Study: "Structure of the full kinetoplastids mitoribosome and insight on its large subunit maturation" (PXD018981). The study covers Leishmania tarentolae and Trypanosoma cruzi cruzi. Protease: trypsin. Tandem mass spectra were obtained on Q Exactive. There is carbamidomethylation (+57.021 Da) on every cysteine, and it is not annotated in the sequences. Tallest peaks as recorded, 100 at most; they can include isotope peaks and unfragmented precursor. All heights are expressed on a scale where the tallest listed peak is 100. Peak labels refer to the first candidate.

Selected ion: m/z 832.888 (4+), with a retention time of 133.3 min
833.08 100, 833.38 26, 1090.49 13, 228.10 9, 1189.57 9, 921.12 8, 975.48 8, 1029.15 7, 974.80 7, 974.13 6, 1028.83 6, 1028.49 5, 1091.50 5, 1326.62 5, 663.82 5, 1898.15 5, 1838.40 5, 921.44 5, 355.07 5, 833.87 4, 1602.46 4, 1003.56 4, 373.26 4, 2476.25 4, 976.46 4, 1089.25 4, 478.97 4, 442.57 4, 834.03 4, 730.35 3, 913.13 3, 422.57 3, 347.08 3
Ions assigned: y3 (373.26) | y9 (975.48) | y10 (1090.49) | y11 (1189.57) | y12 (1326.62) | y12^2 (663.82) | y25^3 (974.13) | y26^3 (1028.49) | b3-H2O (228.10) | y26^3 iso1 (1028.83) | y10 iso1 (1091.50)
Match: SSAYCTDLGRVFQCPIFHVN[Deamidated]GDSVEDVVR
Estimated confidence: 0.85
Alternative assignments: nothing close
PTMs: deamidation on N20; Matched intensity: 26%; Precursor neutral mass: 3327.523 Da; Stretches of unproven order: S1-A3, C5-F17, G21-D26, V27-R29